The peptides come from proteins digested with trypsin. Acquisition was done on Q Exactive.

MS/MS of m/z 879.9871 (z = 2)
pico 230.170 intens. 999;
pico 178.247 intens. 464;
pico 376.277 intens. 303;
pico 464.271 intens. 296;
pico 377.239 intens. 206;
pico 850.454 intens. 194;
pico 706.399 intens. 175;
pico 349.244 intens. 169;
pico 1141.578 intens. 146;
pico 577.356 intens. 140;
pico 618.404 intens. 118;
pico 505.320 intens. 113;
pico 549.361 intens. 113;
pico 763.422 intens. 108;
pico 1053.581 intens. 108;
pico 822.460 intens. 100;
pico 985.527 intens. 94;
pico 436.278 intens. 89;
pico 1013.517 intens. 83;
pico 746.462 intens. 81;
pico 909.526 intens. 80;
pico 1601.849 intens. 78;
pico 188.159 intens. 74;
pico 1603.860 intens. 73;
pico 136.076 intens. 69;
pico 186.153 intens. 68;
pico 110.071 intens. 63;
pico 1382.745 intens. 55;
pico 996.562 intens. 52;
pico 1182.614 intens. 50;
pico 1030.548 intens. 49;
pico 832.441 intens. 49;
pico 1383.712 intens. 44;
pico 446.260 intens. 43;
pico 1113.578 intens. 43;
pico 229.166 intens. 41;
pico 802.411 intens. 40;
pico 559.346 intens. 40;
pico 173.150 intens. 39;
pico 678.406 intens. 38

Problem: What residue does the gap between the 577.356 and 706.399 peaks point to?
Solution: Spacing 129.043 -> glutamate (E), residue mass 129.043.

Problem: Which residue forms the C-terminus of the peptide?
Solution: K, lysine.

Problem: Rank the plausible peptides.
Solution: [TMT6plex]-FSIEGSYQLEK[TMT6plex]
Conf.: 0.99

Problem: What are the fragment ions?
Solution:
* 136.076 = imm. Y
* 230.170 = tag ion
* 349.244 = a1
* 376.277 = y1
* 377.239 = b1
* 436.278 = a2
* 446.260 = b2-H2O
* 464.271 = b2
* 505.320 = y2
* 549.361 = a3
* 559.346 = b3-H2O
* 577.356 = b3
* 618.404 = y3
* 678.406 = a4
* 706.399 = b4
* 746.462 = y4
* 763.422 = b5
* 822.460 = a6
* 832.441 = b6-H2O
* 850.454 = b6
* 909.526 = y5
* 985.527 = a7
* 996.562 = y6
* 1013.517 = b7
* 1053.581 = y7
* 1113.578 = a8
* 1141.578 = b8
* 1182.614 = y8
* 1382.745 = y10
* 1383.712 = b10

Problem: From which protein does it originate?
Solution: Plasma serine protease inhibitor (SERPINA5, P05154), residues 306 to 316.

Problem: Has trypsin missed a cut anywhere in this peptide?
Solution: Count: 0.

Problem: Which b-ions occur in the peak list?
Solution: b1, b2, b3, b4, b5, b6, b7, b8 and b10.